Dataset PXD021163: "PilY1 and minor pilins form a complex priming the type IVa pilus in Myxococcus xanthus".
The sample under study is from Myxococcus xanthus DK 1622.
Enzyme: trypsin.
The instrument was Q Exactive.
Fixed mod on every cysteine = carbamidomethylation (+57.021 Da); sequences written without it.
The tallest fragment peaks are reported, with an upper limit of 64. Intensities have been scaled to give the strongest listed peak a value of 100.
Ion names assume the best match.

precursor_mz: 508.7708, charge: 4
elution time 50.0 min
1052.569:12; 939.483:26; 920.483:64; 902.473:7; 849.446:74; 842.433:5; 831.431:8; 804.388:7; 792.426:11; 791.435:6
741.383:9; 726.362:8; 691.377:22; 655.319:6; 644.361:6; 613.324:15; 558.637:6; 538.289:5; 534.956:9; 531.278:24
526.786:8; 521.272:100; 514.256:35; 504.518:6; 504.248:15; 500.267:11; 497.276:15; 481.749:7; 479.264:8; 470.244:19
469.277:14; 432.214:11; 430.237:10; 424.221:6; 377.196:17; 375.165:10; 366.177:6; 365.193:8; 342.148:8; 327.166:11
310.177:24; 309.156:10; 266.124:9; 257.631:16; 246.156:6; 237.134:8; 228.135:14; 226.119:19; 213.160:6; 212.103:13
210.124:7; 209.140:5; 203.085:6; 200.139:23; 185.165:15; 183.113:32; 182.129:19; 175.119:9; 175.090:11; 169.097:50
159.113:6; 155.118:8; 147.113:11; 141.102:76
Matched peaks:
175.119  y1 +R
246.156  y2 +A
377.196  y3 +M
514.256  y4 +H
257.631  y4 2+
613.324  y5 +V
741.383  y6 +Q
842.433  y7 +T
939.483  y8 +P
470.244  y8 2+
1052.569  y9 +L
526.786  y9 2+
430.237  y11 3+ +HV
534.956  y15 3+
558.637  y16 3+ +A
228.135  b2 +QV
210.124  b2-H2O
342.148  b3-NH3
655.319  b7-H2O
726.362  b8-H2O
432.214  b9-H2O 2+
481.749  b10-H2O 2+
538.289  b11-H2O 2+
200.139  a2
504.518  parent-NH3 4+
266.124  internal GAH
309.156  internal PTQ-H2O
327.166  internal PTQ
365.193  internal QVH
Shortlist:
1. QVMASVGAHVLPTQVHMAR, almost certain
Mods: none
Precursor mass error: +1.7 ppm
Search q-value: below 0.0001
Protein match: NADPH-dependent FMN reductase (MXAN_6498, Q1CYA2)
Taxon: Myxococcus xanthus
Observed mass: 2031.054 Da
Order taken from the database: Q1-V2, S5-A8, H9-V10